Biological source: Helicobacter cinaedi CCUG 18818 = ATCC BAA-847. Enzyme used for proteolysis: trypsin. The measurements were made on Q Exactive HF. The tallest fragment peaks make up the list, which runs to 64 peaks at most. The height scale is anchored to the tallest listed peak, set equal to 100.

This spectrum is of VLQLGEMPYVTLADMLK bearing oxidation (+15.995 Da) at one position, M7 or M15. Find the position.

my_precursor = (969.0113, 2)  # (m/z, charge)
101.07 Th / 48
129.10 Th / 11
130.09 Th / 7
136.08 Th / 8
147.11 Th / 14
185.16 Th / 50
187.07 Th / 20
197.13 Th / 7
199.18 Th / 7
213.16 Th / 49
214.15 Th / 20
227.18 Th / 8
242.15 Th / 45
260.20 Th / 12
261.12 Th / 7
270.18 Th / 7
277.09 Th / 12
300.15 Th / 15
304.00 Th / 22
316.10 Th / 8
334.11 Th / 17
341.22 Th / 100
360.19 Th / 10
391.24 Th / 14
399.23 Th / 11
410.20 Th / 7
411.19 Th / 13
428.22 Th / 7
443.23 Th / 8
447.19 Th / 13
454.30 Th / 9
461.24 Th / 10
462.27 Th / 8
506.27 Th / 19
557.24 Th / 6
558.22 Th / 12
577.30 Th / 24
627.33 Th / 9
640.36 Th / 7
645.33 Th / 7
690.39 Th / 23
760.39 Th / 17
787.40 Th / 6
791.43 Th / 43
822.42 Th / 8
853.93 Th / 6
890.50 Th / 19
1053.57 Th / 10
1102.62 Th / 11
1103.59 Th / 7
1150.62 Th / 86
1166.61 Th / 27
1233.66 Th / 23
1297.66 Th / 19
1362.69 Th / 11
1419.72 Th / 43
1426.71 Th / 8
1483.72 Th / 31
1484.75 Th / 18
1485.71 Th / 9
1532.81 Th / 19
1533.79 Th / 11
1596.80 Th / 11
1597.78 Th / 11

The modification must be on M7, not on M15, to fit y5+ at 577.30, y7+ at 791.43 and y10+ at 1150.62. The location is M7: VLQLGEM[Oxidation]PYVTLADMLK.

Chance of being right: 99%
Peak annotations:
ion	m/z
y1+ +K	147.11
y2+ +L	260.20
y3+ +M	391.24
y4+ +D	506.27
y5+ +A	577.30
y6+ +L	690.39
y7+ +T	791.43
y8+ +V	890.50
y9+ +Y	1053.57
y10+ +P	1150.62
y11+ +M[Oxidation]	1297.66
y12+ +E	1426.71
y13+ +G	1483.72
y14+ +L	1596.80
b2+ +VL	213.16
b3+ +Q	341.22
b4+ +L	454.30
b6+ +GE	640.36
b7+ +M[Oxidation]	787.40
y1-H2O+	129.10
y1-NH3+	130.09
y11-CH4SO+	1233.66
y13-CH4SO+	1419.72
y15-H2O++	853.93
a2+	185.16
internal GE	187.07
internal LQ-CO	214.15
internal LQ	242.15
internal PY	261.12
internal EM[Oxidation]	277.09
internal LGE	300.15
internal GEM[Oxidation]-H2O	316.10
internal GEM[Oxidation]	334.11
internal PYV	360.19
internal QLGE	428.22
internal PYVT	461.24
immonium Q	101.07
immonium Y	136.08